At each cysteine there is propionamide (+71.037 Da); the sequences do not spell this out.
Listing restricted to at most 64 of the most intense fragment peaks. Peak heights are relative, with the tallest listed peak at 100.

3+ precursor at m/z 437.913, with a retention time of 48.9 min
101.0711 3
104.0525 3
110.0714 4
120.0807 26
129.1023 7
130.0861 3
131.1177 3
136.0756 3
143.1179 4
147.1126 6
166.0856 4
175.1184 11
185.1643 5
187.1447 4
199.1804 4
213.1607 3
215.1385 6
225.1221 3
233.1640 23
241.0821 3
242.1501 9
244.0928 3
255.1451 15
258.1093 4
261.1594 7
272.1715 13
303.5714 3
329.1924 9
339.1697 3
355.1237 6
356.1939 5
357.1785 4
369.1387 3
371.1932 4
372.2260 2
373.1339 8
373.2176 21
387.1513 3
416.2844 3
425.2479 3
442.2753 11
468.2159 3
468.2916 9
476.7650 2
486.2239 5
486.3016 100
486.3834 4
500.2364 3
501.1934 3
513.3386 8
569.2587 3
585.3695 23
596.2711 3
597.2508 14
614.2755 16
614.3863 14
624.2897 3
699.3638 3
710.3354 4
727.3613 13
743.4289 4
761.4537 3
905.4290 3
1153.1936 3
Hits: {"LQEENLVITPR": "99%"}
Modified residues: none
Intensity explained: 63%
Bond coverage: 9 of 10
Source protein: Villin-1 (VIL1, Q3SZP7)
Protein positions: 610-620
Observed mass: 1310.717 Da
Order not shown by the fragments: L1-Q2
Identified fragments:
  486.30 y4
  585.37 y5
  373.22 y3
  614.28 b5
  255.15 y2-NH3
  597.25 b5-NH3
  272.17 y2
  727.36 b6
  175.12 y1
  242.15 b2
  468.29 y4-H2O
  373.13 int. EEN
  355.12 int. EEN-H2O
  215.14 int. IT
  185.16 int. LV-CO
  356.19 y3-NH3
  371.19 b3
  258.11 int. QE
  187.14 int. IT-CO
  710.34 b6-NH3
  357.18 int. ENL
  225.12 b2-NH3
  101.07 immonium Q
  213.16 int. LV
  501.19 int. QEEN
  500.24 b4
  699.36 a6
  387.15 int. QEE
  596.27 b5-H2O
  244.09 int. EN
  369.14 int. QEE-H2O

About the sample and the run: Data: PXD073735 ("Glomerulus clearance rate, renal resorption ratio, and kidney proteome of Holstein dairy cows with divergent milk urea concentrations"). Sample organism: Bos taurus. Peptides were produced with trypsin as the protease. Mass spectrometer: Q Exactive HF.